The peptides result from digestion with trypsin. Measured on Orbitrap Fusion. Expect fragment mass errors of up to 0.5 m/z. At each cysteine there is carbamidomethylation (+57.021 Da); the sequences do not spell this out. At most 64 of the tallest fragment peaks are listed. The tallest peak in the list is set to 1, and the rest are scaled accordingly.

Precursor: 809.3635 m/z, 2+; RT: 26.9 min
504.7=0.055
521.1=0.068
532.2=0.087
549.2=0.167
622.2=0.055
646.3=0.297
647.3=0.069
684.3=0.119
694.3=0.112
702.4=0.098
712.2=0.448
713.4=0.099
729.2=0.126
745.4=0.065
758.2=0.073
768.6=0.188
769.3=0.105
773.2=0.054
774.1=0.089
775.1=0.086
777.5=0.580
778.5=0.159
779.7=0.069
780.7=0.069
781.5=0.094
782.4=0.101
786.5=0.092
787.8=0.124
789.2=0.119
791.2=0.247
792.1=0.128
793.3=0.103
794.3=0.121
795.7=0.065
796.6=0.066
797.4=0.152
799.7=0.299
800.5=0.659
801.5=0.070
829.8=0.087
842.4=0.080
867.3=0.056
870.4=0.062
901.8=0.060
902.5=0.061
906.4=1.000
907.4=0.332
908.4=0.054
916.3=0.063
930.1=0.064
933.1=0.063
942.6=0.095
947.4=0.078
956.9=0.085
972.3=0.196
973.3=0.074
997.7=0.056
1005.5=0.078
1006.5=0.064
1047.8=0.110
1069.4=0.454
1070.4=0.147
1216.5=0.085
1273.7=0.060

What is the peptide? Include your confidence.
CPSGFYPYPM(+15.99)QVR, very high, 99%

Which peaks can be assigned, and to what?
646.3 y5, 906.4 y7, 1273.7 y10, 712.2 b6, 972.3 b8, 694.3 b6-H2O, 521.1 a5, 684.3 a6, 532.2 y4-NH3 or b5-NH3, 549.2 b5 or y4, 1069.4 y8 or b9, 1216.5 b10 or y9, 800.5 precursor-H2O++, 647.3 y5 M+1, 713.4 b6 M+1, 907.4 y7 M+1, 973.3 b8 M+1

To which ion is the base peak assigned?
That peak, m/z 906.4, is y7: the last 7 residues (PYPMQVR), charge 1+.